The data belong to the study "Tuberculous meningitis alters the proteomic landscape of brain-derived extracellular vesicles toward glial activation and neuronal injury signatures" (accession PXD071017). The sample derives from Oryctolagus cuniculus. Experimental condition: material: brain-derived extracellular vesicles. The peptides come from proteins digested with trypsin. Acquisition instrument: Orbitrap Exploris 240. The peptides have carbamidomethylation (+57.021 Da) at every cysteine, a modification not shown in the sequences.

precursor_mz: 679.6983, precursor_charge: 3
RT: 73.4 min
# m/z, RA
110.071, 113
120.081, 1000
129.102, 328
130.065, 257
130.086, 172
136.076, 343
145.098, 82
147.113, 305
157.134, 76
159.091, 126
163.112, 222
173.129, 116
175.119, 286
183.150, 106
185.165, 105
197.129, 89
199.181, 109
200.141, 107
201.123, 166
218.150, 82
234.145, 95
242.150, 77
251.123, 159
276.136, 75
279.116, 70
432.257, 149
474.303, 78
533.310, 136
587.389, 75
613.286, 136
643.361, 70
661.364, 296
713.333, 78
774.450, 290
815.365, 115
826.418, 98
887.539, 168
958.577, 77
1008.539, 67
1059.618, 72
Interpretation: MFEGELASLTAILQTGTVR
Assignment confidence: 90%
Modified residues: none | Chemical formula: C89H149N23O29S | Theoretical neutral mass: 2036.0612 Da | Mass error: +5.8 ppm | Matched intensity: 48% | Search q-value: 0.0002 | Source protein: protein-ribulosamine 3-kinase (FN3KRP, G1TCX1) | Position in protein: 51-69 | Species: Oryctolagus cuniculus
Fragment assignments: 175.119 y1; 432.257 y4; 533.310 y5; 661.364 y6; 774.450 y7; 887.539 y8; 958.577 y9; 1059.618 y10; 279.116 b2; 643.361 y6-18; 251.123 a2; 173.129 internal SL-28; 201.123 internal SL; 242.150 internal LQ; 120.081 Imm-F